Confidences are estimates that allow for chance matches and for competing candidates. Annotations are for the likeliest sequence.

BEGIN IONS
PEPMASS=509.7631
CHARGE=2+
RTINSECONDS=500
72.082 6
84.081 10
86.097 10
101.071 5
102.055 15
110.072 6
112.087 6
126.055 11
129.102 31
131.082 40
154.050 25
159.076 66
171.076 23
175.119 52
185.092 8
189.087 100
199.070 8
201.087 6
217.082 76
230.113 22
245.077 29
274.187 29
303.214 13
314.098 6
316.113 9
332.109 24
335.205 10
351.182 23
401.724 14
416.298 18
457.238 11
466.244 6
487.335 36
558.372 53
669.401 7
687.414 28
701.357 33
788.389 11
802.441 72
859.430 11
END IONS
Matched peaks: 175.119 is y1 +R; 303.214 is y2 +K; 416.298 is y3 +L; 487.335 is y4 +A; 558.372 is y5 +A; 687.414 is y6 +E; 802.441 is y7 +D; 401.724 is y7²⁺; 466.244 is y8²⁺ +E; 217.082 is b2 +SE; 332.109 is b3 +D; 669.401 is y6-H2O; 335.205 is y6-H2O²⁺; 457.238 is y8-H2O²⁺; 199.070 is b2-H2O; 314.098 is b3-H2O; 189.087 is a2; 201.087 is EA internal; 245.077 is ED internal; 316.113 is DEA internal; 84.081 is imm(K-NH3); 86.097 is imm(L/I); 102.055 is imm(E); 112.087 is imm(R-NH3)
Candidates: {"SEDEAALKR": "99%"}
Modifications: none | Elemental formula: C41H71N13O17 | Calculated mass: 1017.5091 Da | Share of listed intensity explained: 64% | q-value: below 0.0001 | Protein: Membrane protein (MXAN_6520, Q1CY80) | Precursor neutral mass: 1017.512 Da | Residues the ladder does not order: none

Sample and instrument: Sample source (organism): Myxococcus xanthus DK 1622. Sample conditions: strain: DK1622 derivative. Proteolysis: trypsin. Data were collected on Q Exactive.